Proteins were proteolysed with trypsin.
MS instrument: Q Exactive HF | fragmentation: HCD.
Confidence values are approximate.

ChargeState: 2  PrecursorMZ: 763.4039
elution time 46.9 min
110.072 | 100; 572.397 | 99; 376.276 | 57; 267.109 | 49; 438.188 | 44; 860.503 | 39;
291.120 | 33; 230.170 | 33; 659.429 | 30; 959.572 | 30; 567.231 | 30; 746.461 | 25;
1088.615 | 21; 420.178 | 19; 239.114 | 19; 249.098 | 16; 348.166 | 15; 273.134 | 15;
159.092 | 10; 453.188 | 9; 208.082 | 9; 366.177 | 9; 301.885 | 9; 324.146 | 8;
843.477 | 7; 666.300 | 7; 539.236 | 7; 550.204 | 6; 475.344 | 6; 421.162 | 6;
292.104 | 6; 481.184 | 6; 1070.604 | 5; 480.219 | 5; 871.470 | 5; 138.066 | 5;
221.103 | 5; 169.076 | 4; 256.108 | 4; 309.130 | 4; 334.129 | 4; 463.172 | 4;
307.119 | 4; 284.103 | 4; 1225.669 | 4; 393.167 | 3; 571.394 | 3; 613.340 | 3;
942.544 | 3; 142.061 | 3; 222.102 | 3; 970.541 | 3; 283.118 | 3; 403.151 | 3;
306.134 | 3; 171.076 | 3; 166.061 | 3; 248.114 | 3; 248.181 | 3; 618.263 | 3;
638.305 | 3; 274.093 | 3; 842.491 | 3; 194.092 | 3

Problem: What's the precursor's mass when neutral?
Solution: Using (m/z − 1.00728) × 2, the mass is 1524.793 Da.

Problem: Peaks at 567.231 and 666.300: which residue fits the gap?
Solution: The separation is 99.069, consistent with valine (V) at residue mass 99.068.

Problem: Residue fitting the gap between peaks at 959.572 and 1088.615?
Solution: The interval measures 129.043 and matches glutamate (E), residue mass 129.043.

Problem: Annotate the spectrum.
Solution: 376.276 -> y1 | 475.344 -> y2 | 572.397 -> y3 | 659.429 -> y4 | 746.461 -> y5 | 860.503 -> y6 | 959.572 -> y7 | 1088.615 -> y8 | 1225.669 -> y9 | 613.340 -> y9++ | 438.188 -> b3 | 567.231 -> b4 | 666.300 -> b5 | 842.491 -> y6-H2O | 843.477 -> y6-NH3 | 942.544 -> y7-NH3 | 1070.604 -> y8-H2O | 283.118 -> b2-H2O | 284.103 -> b2-NH3 | 420.178 -> b3-H2O | 421.162 -> b3-NH3 | 550.204 -> b4-NH3 | 273.134 -> a2 | 539.236 -> a4 | 638.305 -> a5 | 239.114 -> int. HE-CO | 249.098 -> int. HE-H2O | 267.109 -> int. HE | 324.146 -> int. WH | 348.166 -> int. HEV-H2O | 366.177 -> int. HEV | 453.188 -> int. WHE | 480.219 -> int. HEVN | 110.072 -> H immonium | 159.092 -> W immonium | 230.170 -> whole tag

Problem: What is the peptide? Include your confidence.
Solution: NWHEVNSSPVK(+229.16)
Confidence: 99%

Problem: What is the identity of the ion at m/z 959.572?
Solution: m/z 959.572, ion y7, the last 7 residues (VNSSPVK), charge 1+.